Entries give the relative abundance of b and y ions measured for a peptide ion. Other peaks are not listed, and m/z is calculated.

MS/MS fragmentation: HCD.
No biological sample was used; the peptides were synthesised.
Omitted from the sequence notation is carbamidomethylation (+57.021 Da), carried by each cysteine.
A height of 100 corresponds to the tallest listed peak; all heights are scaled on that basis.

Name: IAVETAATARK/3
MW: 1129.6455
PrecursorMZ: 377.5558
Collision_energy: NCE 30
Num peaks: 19
147.113 8 y1
185.128 38 b2
238.153 5 y4²⁺
273.672 8 y5²⁺
284.197 3 b3
303.214 4 y2
309.190 10 y6²⁺
359.714 25 y7²⁺
374.251 18 y3
413.239 2 b4
424.235 26 y8²⁺
473.769 19 y9²⁺
475.299 57 y4
509.288 23 y10²⁺
514.287 2 b5
546.336 88 y5
617.373 65 y6
718.421 100 y7
847.463 65 y8

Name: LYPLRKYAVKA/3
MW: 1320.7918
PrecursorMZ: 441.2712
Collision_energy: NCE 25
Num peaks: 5
218.150 4 y2
277.155 8 b2
474.803 1 y8²⁺
523.329 100 y9²⁺
604.861 7 y10²⁺

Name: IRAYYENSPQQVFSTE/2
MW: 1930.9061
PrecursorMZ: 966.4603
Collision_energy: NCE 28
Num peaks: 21
148.060 36 y1
249.108 90 y2
270.192 12 b2
336.140 29 y3
483.209 50 y4
504.293 24 b4
547.767 8 b9²⁺
582.277 16 y5
611.796 15 b10²⁺
675.826 76 b11²⁺
725.360 71 b12²⁺
796.399 27 b6
798.894 23 b13²⁺
910.442 39 b7
935.447 57 y8
997.474 100 b8
1022.479 10 y9
1222.585 50 b10
1350.644 55 b11
1449.712 70 b12
1596.781 26 b13

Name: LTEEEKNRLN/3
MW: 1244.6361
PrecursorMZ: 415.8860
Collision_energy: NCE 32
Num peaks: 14
133.061 16 y1
215.139 12 b2
246.145 5 y2
322.696 10 y5²⁺
387.217 13 y6²⁺
402.246 15 y3
451.738 22 y7²⁺
500.757 10 b8²⁺
516.289 63 y4
566.783 100 y9²⁺
644.384 42 y5
773.426 38 y6
902.469 41 y7
1031.512 3 y8

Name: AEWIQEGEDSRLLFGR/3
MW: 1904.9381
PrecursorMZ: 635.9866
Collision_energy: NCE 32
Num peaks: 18
175.119 3 y1
201.087 11 b2
232.140 2 y2
379.209 3 y3
387.166 17 b3
424.759 31 y7²⁺
482.272 6 y8²⁺
492.293 2 y4
500.250 2 b4
546.793 1 y9²⁺
575.304 34 y10²⁺
605.377 2 y5
639.826 36 y11²⁺
703.855 100 y12²⁺
760.397 82 y13²⁺
848.510 3 y7
853.436 61 y14²⁺
917.958 3 y15²⁺

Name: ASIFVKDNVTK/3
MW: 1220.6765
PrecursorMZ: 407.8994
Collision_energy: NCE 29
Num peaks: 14
147.113 14 y1
159.076 17 b2
248.160 17 y2
347.229 2 y3
352.701 14 y6²⁺
402.235 26 y7²⁺
461.272 10 y4
475.769 100 y8²⁺
532.311 27 y9²⁺
575.827 26 y10²⁺
576.299 33 y5
704.394 57 y6
803.462 30 y7
950.531 18 y8

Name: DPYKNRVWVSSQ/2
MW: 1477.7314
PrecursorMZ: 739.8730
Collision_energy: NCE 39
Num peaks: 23
147.076 100 y1
213.087 33 b2
234.108 50 y2
321.140 10 y3
376.150 8 b3
387.698 10 b6²⁺
420.209 2 y4
437.233 6 b7²⁺
504.245 2 b4
530.272 5 b8²⁺
552.301 1 y9²⁺
579.806 2 b9²⁺
606.288 1 y5
618.288 2 b5
682.359 2 y11²⁺
774.389 7 b6
861.458 4 y7
873.458 6 b7
975.501 23 y8
1059.537 5 b8
1103.596 22 y9
1158.605 1 b9
1266.659 10 y10

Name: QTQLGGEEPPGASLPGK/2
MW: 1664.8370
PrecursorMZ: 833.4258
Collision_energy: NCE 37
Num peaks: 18
147.113 14 y1
204.134 22 y2
230.114 16 b2
301.187 100 y3
358.172 16 b3
412.237 2 y9²⁺
414.271 11 y4
471.256 3 b4
501.303 8 y5
572.340 3 y6
629.362 4 y7
726.414 18 y8
823.467 80 y9
843.384 1 b8
952.510 4 y10
1138.574 4 y12
1195.595 10 y13
1308.679 3 y14

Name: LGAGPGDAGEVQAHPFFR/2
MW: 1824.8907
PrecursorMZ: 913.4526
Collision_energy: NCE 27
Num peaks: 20
175.119 11 y1
566.309 100 y4
568.273 17 b7
629.820 11 y11²⁺
639.310 6 b8
703.367 28 y5
764.371 67 y14²⁺
774.405 17 y6
792.881 67 y15²⁺
825.374 6 b10
828.400 33 y16²⁺
856.911 22 y17²⁺
902.463 28 y7
924.442 6 b11
1001.532 22 y8
1187.596 28 y10
1258.633 33 y11
1260.597 44 b14
1373.660 6 y12
1527.734 6 y14

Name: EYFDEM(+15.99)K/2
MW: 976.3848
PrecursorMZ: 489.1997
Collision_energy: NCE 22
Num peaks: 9
147.113 7 y1
293.113 12 b2
294.148 14 y2
343.147 70 y5²⁺
423.191 22 y3
424.678 6 y6²⁺
538.218 100 y4
685.286 79 y5
848.349 3 y6

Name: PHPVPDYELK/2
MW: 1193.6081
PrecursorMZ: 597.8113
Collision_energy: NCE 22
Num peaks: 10
235.119 74 b2
260.197 2 y2
431.240 2 b4
549.285 8 y9²⁺
552.303 3 y4
643.320 3 b6
764.383 5 y6
935.426 3 b8
960.504 100 y8
1048.510 2 b9

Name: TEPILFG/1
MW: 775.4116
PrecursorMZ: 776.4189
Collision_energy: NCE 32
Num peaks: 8
223.108 22 y2
231.098 91 b2
328.150 100 b3
336.192 39 y3
441.234 59 b4
546.329 87 y5
554.318 44 b5
701.387 9 b6